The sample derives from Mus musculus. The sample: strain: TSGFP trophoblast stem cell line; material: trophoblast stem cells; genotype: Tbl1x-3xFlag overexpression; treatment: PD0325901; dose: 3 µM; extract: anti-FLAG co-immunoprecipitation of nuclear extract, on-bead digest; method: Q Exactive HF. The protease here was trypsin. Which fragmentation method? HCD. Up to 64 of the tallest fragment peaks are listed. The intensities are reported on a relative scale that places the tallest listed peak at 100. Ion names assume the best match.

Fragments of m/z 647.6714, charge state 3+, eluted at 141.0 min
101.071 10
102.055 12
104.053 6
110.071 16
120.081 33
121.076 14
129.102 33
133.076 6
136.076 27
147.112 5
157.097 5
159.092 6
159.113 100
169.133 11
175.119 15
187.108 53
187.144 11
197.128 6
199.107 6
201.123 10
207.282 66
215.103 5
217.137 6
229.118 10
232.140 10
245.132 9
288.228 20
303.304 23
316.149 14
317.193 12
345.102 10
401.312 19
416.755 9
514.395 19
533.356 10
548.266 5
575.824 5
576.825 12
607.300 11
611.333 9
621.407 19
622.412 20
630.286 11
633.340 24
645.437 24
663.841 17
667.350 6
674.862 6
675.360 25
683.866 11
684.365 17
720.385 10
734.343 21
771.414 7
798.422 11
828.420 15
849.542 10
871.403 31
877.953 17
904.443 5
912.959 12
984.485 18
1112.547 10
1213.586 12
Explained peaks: 175.119 y(1) +R, 317.193 y(3) +AA, 734.343 y(7), 871.403 y(8) +H, 984.485 y(9) +L, 1112.547 y(10) +Q, 1213.586 y(11) +T, 607.300 y(11)(2+), 663.841 y(12)(2+) +L, 720.385 y(13)(2+) +L, 828.420 y(15)(2+) +DT, 877.953 y(16)(2+) +V, 187.108 b(2) +SV, 630.286 y(6)-17, 548.266 y(10)-17(2+), 159.113 a(2), 316.149 VDT internal, 101.071 imm Q, 110.071 imm H
Leading candidate: SVVDTLLTQLHSSQDAAR [very strong, 99%]
Modified residues: none; Chemical formula: C81H137N25O30; Theoretical neutral mass: 1939.9963 Da; Share of listed intensity explained: 39%; Bonds covered: 11 of 17; From protein: Integrator complex subunit 7 (Ints7, Q7TQK1); Location: 429-446